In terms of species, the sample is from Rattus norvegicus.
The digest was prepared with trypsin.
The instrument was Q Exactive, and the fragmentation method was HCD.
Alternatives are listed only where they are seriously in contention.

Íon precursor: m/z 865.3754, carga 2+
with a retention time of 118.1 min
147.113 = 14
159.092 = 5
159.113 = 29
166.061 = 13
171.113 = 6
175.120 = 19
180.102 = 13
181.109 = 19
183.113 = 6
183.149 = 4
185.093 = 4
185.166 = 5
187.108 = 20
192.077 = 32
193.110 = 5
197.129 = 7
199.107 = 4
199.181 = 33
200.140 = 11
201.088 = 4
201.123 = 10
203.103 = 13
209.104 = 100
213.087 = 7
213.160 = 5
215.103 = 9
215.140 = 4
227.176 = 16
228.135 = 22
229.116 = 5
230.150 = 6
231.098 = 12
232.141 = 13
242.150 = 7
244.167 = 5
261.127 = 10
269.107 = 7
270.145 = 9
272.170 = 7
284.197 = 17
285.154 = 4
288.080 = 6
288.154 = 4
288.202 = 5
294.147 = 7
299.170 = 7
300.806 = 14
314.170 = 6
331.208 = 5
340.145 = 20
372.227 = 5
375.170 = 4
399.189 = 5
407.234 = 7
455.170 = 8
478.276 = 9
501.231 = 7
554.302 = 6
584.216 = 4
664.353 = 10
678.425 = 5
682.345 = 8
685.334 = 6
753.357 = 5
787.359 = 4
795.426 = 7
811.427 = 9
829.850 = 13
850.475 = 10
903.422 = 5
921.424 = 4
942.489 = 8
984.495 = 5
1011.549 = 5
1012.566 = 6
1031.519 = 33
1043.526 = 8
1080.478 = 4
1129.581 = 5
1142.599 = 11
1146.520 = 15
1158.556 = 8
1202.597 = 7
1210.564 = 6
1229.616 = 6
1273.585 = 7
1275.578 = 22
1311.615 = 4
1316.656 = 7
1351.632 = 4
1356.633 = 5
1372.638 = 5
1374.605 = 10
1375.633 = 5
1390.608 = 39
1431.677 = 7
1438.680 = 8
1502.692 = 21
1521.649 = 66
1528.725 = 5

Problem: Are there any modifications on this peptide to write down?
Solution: Nope.

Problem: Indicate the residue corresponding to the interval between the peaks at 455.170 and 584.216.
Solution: Between the peaks lies a gap of 129.046, matching glutamate (E), for which the residue mass is 129.043.

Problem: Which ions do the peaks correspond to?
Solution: y1 175.120; y2 232.141; y3 331.208; y4 478.276; y5 664.353; y6 811.427; y8 1031.519; y9 1146.520; y10 1275.578; y11 1390.608; y12 1521.649; y13^2+ 829.850; b2 209.104; b3 340.145; b4 455.170; b5 584.216; a2 181.109; imm. W 159.092

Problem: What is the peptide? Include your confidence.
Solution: {"AHMDEDGYFWFVGR": 0.99}

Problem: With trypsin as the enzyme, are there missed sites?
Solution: It has none.

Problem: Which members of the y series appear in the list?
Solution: y1, y2, y3, y4, y5, y6, y8, y9, y10, y11, y12 and y13.

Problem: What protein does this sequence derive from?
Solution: Acyl-coenzyme A synthetase ACSM5, mitochondrial (Acsm5, Q6AYT9), residues 456 to 469.